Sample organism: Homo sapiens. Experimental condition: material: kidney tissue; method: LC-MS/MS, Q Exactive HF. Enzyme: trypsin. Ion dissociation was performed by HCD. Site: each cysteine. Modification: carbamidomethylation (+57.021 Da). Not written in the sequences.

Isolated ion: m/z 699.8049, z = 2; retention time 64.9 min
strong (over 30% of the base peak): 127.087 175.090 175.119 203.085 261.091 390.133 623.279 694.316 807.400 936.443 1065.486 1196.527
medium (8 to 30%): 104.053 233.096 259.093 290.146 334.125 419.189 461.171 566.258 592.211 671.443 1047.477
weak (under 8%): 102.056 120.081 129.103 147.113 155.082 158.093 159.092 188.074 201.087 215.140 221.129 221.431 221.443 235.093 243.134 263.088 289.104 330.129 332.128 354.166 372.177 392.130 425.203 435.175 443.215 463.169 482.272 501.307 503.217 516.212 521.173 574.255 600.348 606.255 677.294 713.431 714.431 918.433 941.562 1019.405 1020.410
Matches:
  AMMEEIAGFEDR (0.99)
Calculated monoisotopic mass: 1397.5955 Da; Explained intensity: 83%; Bond coverage: 10 of 11; Source protein: Nesprin-1 (SYNE1, Q8NF91); Organism: Homo sapiens; Precursor neutral mass: 1397.595 Da; Residues the ladder does not order: A1-M2
Fragment annotation: 175.119 -> y1 | 290.146 -> y2 | 419.189 -> y3 | 566.258 -> y4 | 623.279 -> y5 | 694.316 -> y6 | 807.400 -> y7 | 936.443 -> y8 | 1065.486 -> y9 | 1196.527 -> y10 | 203.085 -> b2 | 334.125 -> b3 | 463.169 -> b4 | 592.211 -> b5 | 158.093 -> y1-NH3 | 606.255 -> y5-NH3 | 677.294 -> y6-NH3 | 918.433 -> y8-H2O | 1047.477 -> y9-H2O | 175.090 -> a2 | 435.175 -> a4 | 215.140 -> internal-EI-CO | 233.096 -> internal-ME-CO | 235.093 -> internal-MM-CO | 243.134 -> internal-EI | 259.093 -> internal-EE | 261.091 -> internal-ME | 263.088 -> internal-MM | 354.166 -> internal-EEI-H2O | 372.177 -> internal-EEI | 390.133 -> internal-MEE | 392.130 -> internal-MME | 443.215 -> internal-EEIA | 503.217 -> internal-MEEI | 521.173 -> internal-MMEE | 102.056 -> E immonium | 104.053 -> M immonium | 120.081 -> F immonium